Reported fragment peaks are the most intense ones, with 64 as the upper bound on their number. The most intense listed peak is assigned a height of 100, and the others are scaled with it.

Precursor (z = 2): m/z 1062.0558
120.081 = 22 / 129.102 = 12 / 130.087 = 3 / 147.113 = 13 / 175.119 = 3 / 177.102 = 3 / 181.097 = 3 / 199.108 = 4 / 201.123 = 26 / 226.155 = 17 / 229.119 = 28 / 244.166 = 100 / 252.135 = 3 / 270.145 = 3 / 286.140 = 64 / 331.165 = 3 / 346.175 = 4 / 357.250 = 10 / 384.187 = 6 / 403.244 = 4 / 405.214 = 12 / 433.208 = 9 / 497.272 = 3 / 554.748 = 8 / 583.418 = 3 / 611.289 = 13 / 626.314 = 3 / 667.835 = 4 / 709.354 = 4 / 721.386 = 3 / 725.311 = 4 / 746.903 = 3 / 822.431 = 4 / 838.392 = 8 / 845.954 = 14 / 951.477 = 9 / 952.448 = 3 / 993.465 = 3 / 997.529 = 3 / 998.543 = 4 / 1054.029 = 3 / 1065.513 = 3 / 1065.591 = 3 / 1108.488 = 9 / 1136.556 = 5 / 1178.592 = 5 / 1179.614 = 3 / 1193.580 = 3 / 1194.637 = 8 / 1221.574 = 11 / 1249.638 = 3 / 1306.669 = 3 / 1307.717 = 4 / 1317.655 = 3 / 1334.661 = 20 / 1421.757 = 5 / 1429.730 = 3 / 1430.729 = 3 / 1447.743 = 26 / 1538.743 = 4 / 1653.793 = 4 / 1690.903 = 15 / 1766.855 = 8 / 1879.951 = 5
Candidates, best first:
#1 DIGFPTANIETHEDLLIPK [99%]
Formula: C96H151N23O31
Mass error: +1.1 ppm
Bond coverage: 12 of 18
Source protein: Riboflavin biosynthesis protein (GQ588_05930, A0A857DHP4)
Location: 200-218
Order taken from the database: D1-I2, P5-T6, T11-D14
What each peak is:
244.166,y2
286.140,b3
229.119,b2
201.123,a2
120.081,immonium F
226.155,y2-H2O
1690.903,y15
845.954,y15 2+
147.113,y1
129.102,y1-H2O
405.214,a4
357.250,y3
433.208,b4
1194.637,y10
1766.855,b16
384.187,internal-PTAN
1421.757,y12
1879.951,b17
1307.717,y11
199.108,internal-PT
346.175,internal-FPT
270.145,internal-PTA
252.135,internal-PTA-H2O
626.314,internal-PTANIE
1065.591,y9
181.097,internal-PT-H2O
746.903,y13 2+
497.272,internal-PTANI
130.087,y1-NH3
583.418,y5

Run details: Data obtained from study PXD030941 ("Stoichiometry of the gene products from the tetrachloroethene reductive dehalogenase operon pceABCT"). The sample was prepared from Dehalobacter restrictus. Digested with trypsin. Fragmentation by HCD; spectra measured on Orbitrap Exploris 480.